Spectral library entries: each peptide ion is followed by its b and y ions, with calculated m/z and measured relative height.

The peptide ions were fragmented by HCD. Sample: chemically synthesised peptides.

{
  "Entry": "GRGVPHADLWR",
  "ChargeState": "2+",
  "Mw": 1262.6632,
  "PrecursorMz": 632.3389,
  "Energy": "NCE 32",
  "data": [[175.119, 571, "y1"], [214.130, 200, "b2"], [302.669, 40, "b6++"], [370.220, 198, "b4"], [395.701, 335, "b8++"], [399.206, 77, "y6++"], [447.733, 345, "y7++"], [452.243, 174, "b9++"], [474.282, 999, "y3"], [497.267, 39, "y8++"], [545.283, 72, "b10++"], [589.309, 100, "y4"], [603.828, 35, "y10++"], [604.331, 158, "b6"], [660.346, 116, "y5"], [675.369, 70, "b7"], [790.395, 950, "b8"], [797.405, 68, "y6"], [894.458, 592, "y7"], [903.480, 130, "b9"], [993.526, 55, "y8"], [1050.548, 297, "y9"], [1089.559, 132, "b10"]]
}

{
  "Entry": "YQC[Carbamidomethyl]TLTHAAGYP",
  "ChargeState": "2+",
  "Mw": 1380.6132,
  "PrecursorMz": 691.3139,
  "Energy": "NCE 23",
  "data": [[116.071, 789, "y1"], [279.134, 98, "y2"], [292.129, 321, "b2"], [336.155, 46, "y3"], [452.160, 52, "b3"], [452.703, 28, "b7++"], [488.221, 30, "b8++"], [523.740, 68, "b9++"], [552.251, 328, "b10++"], [609.782, 27, "y11++"], [615.289, 27, "y6"], [633.782, 591, "b11++"], [666.292, 22, "b5"], [716.336, 34, "y7"], [829.420, 23, "y8"], [904.398, 39, "b7"], [930.468, 76, "y9"], [975.435, 258, "b8"], [1046.472, 245, "b9"], [1090.499, 311, "y10"], [1103.494, 415, "b10"], [1266.557, 999, "b11"]]
}

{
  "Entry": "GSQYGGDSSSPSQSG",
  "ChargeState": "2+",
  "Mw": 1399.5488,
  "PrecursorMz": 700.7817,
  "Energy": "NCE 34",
  "data": [[145.061, 143, "b2"], [163.071, 623, "y2"], [273.119, 658, "b3"], [291.130, 199, "y3"], [378.162, 99, "y4"], [436.183, 150, "b4"], [475.215, 999, "y5"], [493.204, 70, "b5"], [562.247, 216, "y6"], [665.253, 53, "b7"], [736.311, 41, "y8"], [752.285, 55, "b8"], [839.317, 52, "b9"], [926.349, 68, "b10"], [965.381, 55, "y11"], [1110.433, 37, "b12"], [1128.444, 41, "y12"]]
}

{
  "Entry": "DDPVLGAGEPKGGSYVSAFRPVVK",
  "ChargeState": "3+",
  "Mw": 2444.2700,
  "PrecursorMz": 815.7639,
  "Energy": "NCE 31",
  "data": [[147.113, 78, "y1"], [231.061, 68, "b2"], [246.181, 32, "y2"], [328.114, 662, "b3"], [408.758, 10, "y7++"], [427.182, 522, "b4"], [442.302, 74, "y4"], [452.274, 39, "y8++"], [501.808, 28, "y9++"], [540.266, 205, "b5"], [540.272, 205, "b11++"], [583.340, 15, "y10++"], [597.288, 99, "b6"], [597.293, 99, "b13++"], [598.404, 35, "y5"], [626.856, 5, "y11++"], [668.325, 66, "b7"], [683.878, 39, "y13++"], [725.346, 17, "b8"], [745.472, 61, "y6"], [747.925, 23, "y14++"], [796.451, 591, "y15++"], [815.391, 7, "b17++"], [854.389, 24, "b9"], [860.973, 33, "y16++"], [889.483, 257, "y17++"], [903.541, 251, "y8"], [925.002, 150, "y18++"], [953.513, 999, "y19++"], [1002.609, 75, "y9"], [1010.055, 613, "y20++"], [1059.589, 91, "y21++"], [1100.555, 16, "b22++"], [1108.115, 63, "y22++"], [1150.089, 15, "b23++"], [1165.673, 27, "y10"], [1252.705, 12, "y11"], [1280.612, 9, "b14"], [1309.726, 23, "y12"], [1366.748, 97, "y13"], [1443.675, 12, "b15"], [1494.843, 10, "y14"], [1591.896, 39, "y15"]]
}

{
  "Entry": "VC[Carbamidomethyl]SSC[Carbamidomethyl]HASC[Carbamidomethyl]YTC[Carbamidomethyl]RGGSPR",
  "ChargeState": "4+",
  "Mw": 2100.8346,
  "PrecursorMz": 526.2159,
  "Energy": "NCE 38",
  "data": [[175.119, 153, "y1"], [260.106, 75, "b2"], [272.172, 161, "y2"], [395.193, 81, "y7++"], [445.717, 87, "y8++"], [473.247, 84, "y5"], [503.554, 160, "y13+++"], [527.248, 97, "y9++"], [556.898, 123, "y14+++"], [607.264, 62, "y10++"], [614.919, 134, "y16+++"], [650.780, 683, "y11++"], [668.263, 168, "y17+++"], [686.298, 999, "y12++"], [754.828, 507, "y13++"], [834.843, 106, "y14++"], [878.359, 165, "y15++"], [921.875, 68, "y16++"]]
}

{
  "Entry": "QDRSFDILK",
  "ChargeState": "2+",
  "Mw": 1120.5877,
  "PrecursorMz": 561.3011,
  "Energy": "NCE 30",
  "data": [[147.113, 469, "y1"], [260.197, 249, "y2"], [373.281, 186, "y3"], [375.164, 113, "b6++"], [400.194, 11, "b3"], [431.706, 47, "b7++"], [439.758, 64, "y7++"], [488.248, 7, "b8++"], [488.308, 6, "y4"], [634.294, 9, "b5"], [722.408, 24, "y6"], [749.321, 999, "b6"], [862.405, 681, "b7"], [975.489, 408, "b8"]]
}

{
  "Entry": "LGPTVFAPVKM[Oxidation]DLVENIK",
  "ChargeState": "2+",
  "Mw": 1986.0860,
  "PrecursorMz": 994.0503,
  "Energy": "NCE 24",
  "data": [[374.240, 317, "y3"], [468.282, 354, "b5"], [503.282, 237, "y4"], [686.387, 450, "b7"], [715.435, 322, "y6"], [760.413, 230, "y13++"], [864.455, 825, "b16++"], [908.997, 580, "y16++"], [1272.666, 250, "b12"], [1301.713, 999, "y11"], [1372.750, 628, "y12"], [1519.819, 675, "y13"]]
}

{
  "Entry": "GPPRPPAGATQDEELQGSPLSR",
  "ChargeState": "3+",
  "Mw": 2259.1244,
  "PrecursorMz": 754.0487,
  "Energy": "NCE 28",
  "data": [[155.081, 81, "b2"], [175.119, 46, "y1"], [236.648, 36, "y4++"], [262.151, 81, "y2"], [372.704, 66, "y7++"], [375.235, 19, "y3"], [401.222, 49, "b9++"], [408.235, 149, "b4"], [429.246, 67, "y8++"], [451.746, 69, "b10++"], [472.288, 365, "y4"], [515.775, 86, "b11++"], [559.320, 177, "y5"], [573.289, 105, "b12++"], [616.341, 999, "y6"], [637.810, 203, "b13++"], [673.378, 60, "b7"], [679.831, 39, "y12++"], [702.331, 456, "b14++"], [730.399, 54, "b8"], [744.400, 683, "y7"], [758.873, 300, "b15++"], [801.437, 170, "b9"], [822.902, 211, "b16++"], [851.413, 45, "b17++"], [857.484, 342, "y8"], [894.929, 94, "b18++"], [902.484, 80, "b10"], [926.955, 56, "y18++"], [986.527, 184, "y9"], [1030.543, 61, "b11"], [1053.532, 123, "y20++"], [1115.569, 81, "y10"], [1145.570, 58, "b12"], [1230.596, 121, "y11"], [1274.612, 34, "b13"], [1403.655, 56, "b14"], [1516.739, 41, "b15"]]
}

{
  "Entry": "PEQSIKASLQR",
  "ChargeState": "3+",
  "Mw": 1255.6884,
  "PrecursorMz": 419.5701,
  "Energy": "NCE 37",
  "data": [[175.119, 345, "y1"], [208.634, 5, "y3++"], [227.103, 319, "b2"], [303.178, 143, "y2"], [351.716, 97, "y6++"], [355.161, 243, "b3"], [377.708, 7, "b7++"], [408.259, 9, "y7++"], [416.262, 155, "y3"], [421.224, 4, "b8++"], [442.193, 158, "b4"], [451.775, 27, "y8++"], [503.294, 601, "y4"], [515.804, 8, "y9++"], [555.277, 10, "b5"], [574.331, 999, "y5"], [580.325, 21, "y10++"], [702.426, 405, "y6"], [815.510, 87, "y7"], [902.542, 121, "y8"], [1030.600, 2, "y9"]]
}

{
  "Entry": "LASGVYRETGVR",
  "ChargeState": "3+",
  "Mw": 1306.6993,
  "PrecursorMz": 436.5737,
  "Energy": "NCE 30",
  "data": [[175.119, 112, "y1"], [185.128, 93, "b2"], [272.160, 5, "b3"], [331.209, 11, "y3"], [359.204, 4, "y6++"], [432.257, 38, "y4"], [440.735, 59, "y7++"], [490.270, 27, "y8++"], [518.780, 128, "y9++"], [561.299, 29, "y5"], [562.296, 999, "y10++"], [597.815, 723, "y11++"]]
}

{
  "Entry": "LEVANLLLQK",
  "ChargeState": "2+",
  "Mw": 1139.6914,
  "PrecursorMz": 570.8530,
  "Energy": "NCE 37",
  "data": [[147.113, 96, "y1"], [243.134, 999, "b2"], [275.171, 175, "y2"], [342.202, 79, "b3"], [388.255, 329, "y3"], [501.340, 203, "y4"], [527.282, 35, "b5"], [614.424, 96, "y5"], [640.366, 30, "b6"], [728.466, 161, "y6"], [753.451, 9, "b7"], [799.504, 280, "y7"], [898.572, 218, "y8"], [1027.615, 56, "y9"]]
}

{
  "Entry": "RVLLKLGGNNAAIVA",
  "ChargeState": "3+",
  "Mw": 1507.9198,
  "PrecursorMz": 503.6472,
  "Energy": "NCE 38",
  "data": [[189.123, 777, "y2"], [256.177, 101, "b2"], [369.261, 376, "b3"], [390.776, 23, "b7++"], [419.287, 26, "b8++"], [476.309, 251, "b9++"], [482.345, 999, "b4"], [533.330, 721, "b10++"], [568.849, 560, "b11++"], [604.367, 609, "b12++"], [610.440, 367, "b5"], [660.909, 69, "b13++"], [723.524, 157, "b6"], [780.545, 65, "b7"], [837.567, 59, "b8"], [951.610, 80, "b9"], [1065.653, 55, "b10"], [1136.690, 42, "b11"], [1207.727, 103, "b12"]]
}

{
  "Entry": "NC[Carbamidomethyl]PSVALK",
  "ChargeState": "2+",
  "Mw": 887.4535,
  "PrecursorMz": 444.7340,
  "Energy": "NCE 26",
  "data": [[147.113, 52, "y1"], [260.197, 27, "y2"], [275.081, 307, "b2"], [307.697, 69, "y6++"], [331.234, 55, "y3"], [372.134, 3, "b3"], [387.713, 119, "y7++"], [430.302, 23, "y4"], [517.334, 74, "y5"], [614.387, 999, "y6"], [774.418, 25, "y7"]]
}

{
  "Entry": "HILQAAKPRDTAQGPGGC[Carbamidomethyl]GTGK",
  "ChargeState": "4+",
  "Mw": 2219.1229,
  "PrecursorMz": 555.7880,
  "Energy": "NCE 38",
  "data": [[147.113, 99, "y1"], [204.134, 250, "y2"], [246.650, 76, "b4++"], [251.150, 841, "b2"], [282.169, 33, "b5++"], [305.182, 108, "y3"], [317.687, 13, "b6++"], [362.203, 245, "y4"], [364.234, 217, "b3"], [367.169, 793, "y8++"], [377.552, 29, "b10+++"], [395.679, 126, "y9++"], [411.235, 61, "b11+++"], [434.914, 47, "b12+++"], [477.600, 109, "b13+++"], [492.293, 214, "b4"], [496.607, 55, "b14+++"], [522.234, 123, "y5"], [563.330, 317, "b5"], [565.825, 37, "b10++"], [579.255, 275, "y6"], [616.349, 74, "b11++"], [634.367, 222, "b6"], [636.277, 999, "y7"], [651.867, 330, "b12++"], [657.334, 21, "y20+++"], [715.897, 104, "b13++"], [729.841, 219, "y15++"], [733.330, 475, "y8"], [744.408, 225, "b14++"], [762.462, 25, "b7"], [790.351, 422, "y9"], [793.889, 49, "y16++"], [829.407, 37, "y17++"], [864.926, 41, "y18++"], [918.410, 18, "y10"]]
}